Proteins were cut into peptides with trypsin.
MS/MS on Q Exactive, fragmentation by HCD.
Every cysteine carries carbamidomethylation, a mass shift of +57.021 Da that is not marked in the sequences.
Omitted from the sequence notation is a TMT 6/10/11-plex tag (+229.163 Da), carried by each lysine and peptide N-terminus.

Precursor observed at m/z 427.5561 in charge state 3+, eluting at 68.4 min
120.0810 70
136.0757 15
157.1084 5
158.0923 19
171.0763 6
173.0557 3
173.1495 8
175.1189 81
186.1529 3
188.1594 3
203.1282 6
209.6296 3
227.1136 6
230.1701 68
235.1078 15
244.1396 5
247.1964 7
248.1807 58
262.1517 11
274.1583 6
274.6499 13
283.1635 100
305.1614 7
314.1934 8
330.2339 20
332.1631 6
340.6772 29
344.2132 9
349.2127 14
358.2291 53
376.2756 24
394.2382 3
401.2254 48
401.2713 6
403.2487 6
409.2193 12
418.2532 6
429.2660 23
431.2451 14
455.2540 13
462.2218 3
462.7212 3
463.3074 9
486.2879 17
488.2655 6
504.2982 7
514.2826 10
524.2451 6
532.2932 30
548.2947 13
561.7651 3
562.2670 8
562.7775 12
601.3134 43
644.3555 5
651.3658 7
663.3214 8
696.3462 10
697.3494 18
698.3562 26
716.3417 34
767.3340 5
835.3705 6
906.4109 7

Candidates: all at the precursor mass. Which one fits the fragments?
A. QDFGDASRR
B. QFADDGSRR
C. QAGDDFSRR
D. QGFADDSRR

C (QAGDDFSRR). b and y ions matched: 5 for A, 5 for B, 11 for C and 5 for D.

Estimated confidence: 99%
Annotated peaks: 175.1189 is y1+, 418.2532 is y3+, 209.6296 is y3++, 283.1635 is y4++, 340.6772 is y5++, 462.2218 is y8++, 358.2291 is b1+, 429.2660 is b2+, 486.2879 is b3+, 601.3134 is b4+, 716.3417 is b5+, 157.1084 is y1-H2O+, 158.0923 is y1-NH3+, 314.1934 is y2-NH3+, 401.2254 is y3-NH3+, 548.2947 is y4-NH3+, 274.1583 is y4-H2O++, 274.6499 is y4-NH3++, 663.3214 is y5-NH3+, 332.1631 is y5-NH3++, 835.3705 is y7-NH3+, 906.4109 is y8-NH3+, 330.2339 is a1+, 401.2713 is a2+, 173.0557 is int(GD), 235.1078 is int(FS), 244.1396 is int(SR), 120.0810 is Imm-F, 230.1701 is whole tag, 462.7212 is y8++ M+1